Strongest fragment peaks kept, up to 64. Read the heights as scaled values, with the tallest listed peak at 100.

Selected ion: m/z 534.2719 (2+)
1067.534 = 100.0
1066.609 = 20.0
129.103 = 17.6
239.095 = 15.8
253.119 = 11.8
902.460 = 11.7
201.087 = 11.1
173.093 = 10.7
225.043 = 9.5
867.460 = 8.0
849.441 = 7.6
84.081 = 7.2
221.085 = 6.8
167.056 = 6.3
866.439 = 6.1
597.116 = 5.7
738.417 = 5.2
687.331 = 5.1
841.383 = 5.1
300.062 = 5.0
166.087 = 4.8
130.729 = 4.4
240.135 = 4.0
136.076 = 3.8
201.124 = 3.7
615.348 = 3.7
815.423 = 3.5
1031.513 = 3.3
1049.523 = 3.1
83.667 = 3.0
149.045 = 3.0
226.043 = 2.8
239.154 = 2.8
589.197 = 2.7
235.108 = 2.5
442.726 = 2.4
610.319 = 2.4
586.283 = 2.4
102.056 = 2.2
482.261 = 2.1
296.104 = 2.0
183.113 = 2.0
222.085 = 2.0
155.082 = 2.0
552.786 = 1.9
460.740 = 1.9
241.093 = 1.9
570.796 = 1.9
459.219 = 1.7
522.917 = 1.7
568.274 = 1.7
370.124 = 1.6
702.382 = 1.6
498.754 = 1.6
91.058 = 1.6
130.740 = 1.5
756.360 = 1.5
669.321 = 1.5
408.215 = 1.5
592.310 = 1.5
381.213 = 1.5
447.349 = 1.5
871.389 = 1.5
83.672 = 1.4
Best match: AEEKQTKSF (prob. 0.99)
Mods: none | Precursor mass error: -0.2 ppm | Explained intensity: 55% | Backbone bonds with an ion: 8 of 8 | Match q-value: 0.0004 | From protein: Vigilin (HDLBP, Q00341) | Position in protein: 720-728 | Neutral mass: 1066.529 Da | Order not fixed by the main ion series: none
Interpreted peaks: y1+ at 166.087 | y2+ at 253.119 | y3+ at 381.213 | y4+ at 482.261 | y5+ at 610.319 | y6+ at 738.417 | y7+ at 867.460 | y8++ at 498.754 | b2+ at 201.087 | b5+ at 586.283 | b6+ at 687.331 | b7+ at 815.423 | b7++ at 408.215 | b8+ at 902.460 | y2-H2O+ at 235.108 | y5-H2O+ at 592.310 | y7-H2O+ at 849.441 | b5-H2O+ at 568.274 | b6-H2O+ at 669.321 | b8-H2O++ at 442.726 | a2+ at 173.093 | p+ at 1067.534 | immonium K-NH3 at 84.081 | immonium E at 102.056

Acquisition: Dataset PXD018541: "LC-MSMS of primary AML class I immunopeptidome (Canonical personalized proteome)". Sampled organism(s): Homo sapiens. The study sought tumor-specific antigens for an anti-leukemia vaccine by deep profiling of MHC class I-presented peptides from primary acute myeloid leukemia samples of 19 patients. Immunopeptidomes were searched against personalized canonical proteomes derived from each patient's RNA sequencing. One patient sample was expanded as a xenograft tumor in immunodeficient mice. Experimental condition: material: xenograft tumor from NSG mouse; clinical group: acute myeloid leukemia; extract: MHC class I peptides. Enzyme field: none; sample not digested. Data acquired on Q Exactive HF.